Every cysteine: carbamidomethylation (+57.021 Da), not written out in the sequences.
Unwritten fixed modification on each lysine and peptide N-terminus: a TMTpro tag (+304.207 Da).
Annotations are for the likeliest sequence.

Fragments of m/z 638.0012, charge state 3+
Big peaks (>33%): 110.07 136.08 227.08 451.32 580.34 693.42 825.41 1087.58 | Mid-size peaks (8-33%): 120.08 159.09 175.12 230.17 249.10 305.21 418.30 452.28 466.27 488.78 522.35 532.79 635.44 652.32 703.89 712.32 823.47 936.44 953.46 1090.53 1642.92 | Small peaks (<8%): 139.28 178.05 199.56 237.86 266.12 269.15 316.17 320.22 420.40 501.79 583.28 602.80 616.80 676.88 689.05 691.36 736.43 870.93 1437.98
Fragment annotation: 175.12 [y1 +R], 583.28 [y5], 712.32 [y6 +E], 825.41 [y7 +I], 953.46 [y8 +Q], 1090.53 [y9 +H], 452.28 [b1 +F], 580.34 [b2 +Q], 693.42 [b3 +I], 1087.58 [b6 +EHQ], 936.44 [y8-NH3], 266.12 [int HQ], 110.07 [immonium H], 120.08 [immonium F], 136.08 [immonium Y], 305.21 [cleaved tag]
ID: FQIEHQIESAYSR
How sure: high
Alternative assignments: nothing close
Mods: only the fixed ones | Elemental formula: C79[13C]7H131N21[15N]2O26 | Calculated monoisotopic mass: 1910.9811 Da | Matched intensity: 55% | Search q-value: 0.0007 | Order not fixed by the main ion series: S9-S12

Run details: Cleavage enzyme: trypsin. Mass spectrometer used: Orbitrap Exploris 480. Charge deconvolution was applied to those fragments whose charge was readable.